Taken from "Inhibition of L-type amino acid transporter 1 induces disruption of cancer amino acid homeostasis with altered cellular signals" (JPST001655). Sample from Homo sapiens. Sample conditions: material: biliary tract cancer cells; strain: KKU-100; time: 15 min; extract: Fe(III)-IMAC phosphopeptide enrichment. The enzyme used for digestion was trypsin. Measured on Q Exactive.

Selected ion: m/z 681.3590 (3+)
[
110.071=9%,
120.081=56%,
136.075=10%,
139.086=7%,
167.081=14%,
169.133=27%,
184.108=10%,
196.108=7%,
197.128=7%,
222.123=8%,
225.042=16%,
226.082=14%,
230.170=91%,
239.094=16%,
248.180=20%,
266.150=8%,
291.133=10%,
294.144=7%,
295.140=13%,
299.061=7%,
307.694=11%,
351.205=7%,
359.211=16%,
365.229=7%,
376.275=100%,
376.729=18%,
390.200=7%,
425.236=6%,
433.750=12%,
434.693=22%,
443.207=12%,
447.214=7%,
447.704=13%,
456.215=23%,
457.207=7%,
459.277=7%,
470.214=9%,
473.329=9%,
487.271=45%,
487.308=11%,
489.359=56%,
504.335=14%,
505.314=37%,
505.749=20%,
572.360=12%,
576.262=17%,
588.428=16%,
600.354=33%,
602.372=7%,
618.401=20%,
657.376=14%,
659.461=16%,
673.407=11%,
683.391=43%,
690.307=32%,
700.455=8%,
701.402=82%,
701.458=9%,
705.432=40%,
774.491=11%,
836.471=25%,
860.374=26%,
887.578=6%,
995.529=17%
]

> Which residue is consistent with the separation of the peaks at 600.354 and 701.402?
Measured gap 101.048 versus residue mass 101.048: a match to threonine (T).

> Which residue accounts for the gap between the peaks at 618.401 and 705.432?
Gap: 87.031 | Match: serine (S) | Residue mass: 87.032

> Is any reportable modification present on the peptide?
Yes, namely a TMT 6/10/11-plex tag on the N-terminus, phosphorylation on S6 and a TMT 6/10/11-plex tag on K13.

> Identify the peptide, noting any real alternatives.
1) [+229.1629]-EQLTPS[+79.9663]QIMSLEK[+229.1629]: very high, 98%

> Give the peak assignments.
y1 376.275
y2 505.314
y3 618.401
y4 705.432
y5 836.471
b1 359.211
b2 487.271
b3 600.354
b4 701.402
y2-18 487.308
b4-18 683.391
b7-98 995.529
a2 459.277
a3 572.360
a4 673.407
intact tag 230.170